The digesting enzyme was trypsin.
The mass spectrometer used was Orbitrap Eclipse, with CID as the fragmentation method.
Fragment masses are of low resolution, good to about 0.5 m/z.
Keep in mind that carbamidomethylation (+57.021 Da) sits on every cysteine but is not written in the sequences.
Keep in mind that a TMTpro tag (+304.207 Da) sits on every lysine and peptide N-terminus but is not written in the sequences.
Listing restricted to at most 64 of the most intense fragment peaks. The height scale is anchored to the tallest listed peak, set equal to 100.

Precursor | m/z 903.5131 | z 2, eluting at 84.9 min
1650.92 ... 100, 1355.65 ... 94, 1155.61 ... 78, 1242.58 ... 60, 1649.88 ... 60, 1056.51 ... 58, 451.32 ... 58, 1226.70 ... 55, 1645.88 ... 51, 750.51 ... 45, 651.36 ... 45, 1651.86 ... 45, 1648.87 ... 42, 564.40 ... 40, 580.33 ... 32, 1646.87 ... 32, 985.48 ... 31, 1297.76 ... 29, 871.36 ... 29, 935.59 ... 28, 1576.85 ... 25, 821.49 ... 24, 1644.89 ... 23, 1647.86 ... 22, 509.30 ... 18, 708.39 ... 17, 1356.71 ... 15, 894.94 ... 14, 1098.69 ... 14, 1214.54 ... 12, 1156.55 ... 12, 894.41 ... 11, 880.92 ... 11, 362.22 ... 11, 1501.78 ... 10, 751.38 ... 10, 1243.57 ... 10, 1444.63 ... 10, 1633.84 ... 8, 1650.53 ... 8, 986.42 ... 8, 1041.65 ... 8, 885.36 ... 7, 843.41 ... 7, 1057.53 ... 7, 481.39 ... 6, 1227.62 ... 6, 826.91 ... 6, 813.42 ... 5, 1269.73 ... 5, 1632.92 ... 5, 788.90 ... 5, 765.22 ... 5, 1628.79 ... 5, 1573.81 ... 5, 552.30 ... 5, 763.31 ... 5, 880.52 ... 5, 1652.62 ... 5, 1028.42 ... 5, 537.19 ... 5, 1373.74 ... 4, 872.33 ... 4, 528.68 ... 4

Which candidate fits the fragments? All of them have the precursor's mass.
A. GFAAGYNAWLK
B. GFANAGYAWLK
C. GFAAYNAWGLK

A. Matched b and y ions by option: 20 for A, 16 for B and 12 for C.

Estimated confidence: 0.99
Peak identities:
362.22  b1
451.32  y1
481.39  a2
509.30  b2
552.30  a3
564.40  y2
580.33  b3
651.36  b4
708.39  b5
750.51  y3
751.38  y3 13C
821.49  y4
843.41  a6
871.36  b6
872.33  b6 13C
894.41  parent-18^2+
935.59  y5
985.48  b7
986.42  b7 13C
1056.51  b8
1057.53  b8 13C
1098.69  y6
1155.61  y7
1156.55  y7 13C
1226.70  y8
1227.62  y8 13C
1242.58  b9
1243.57  b9 13C
1297.76  y9
1355.65  b10
1356.71  b10 13C
1444.63  y10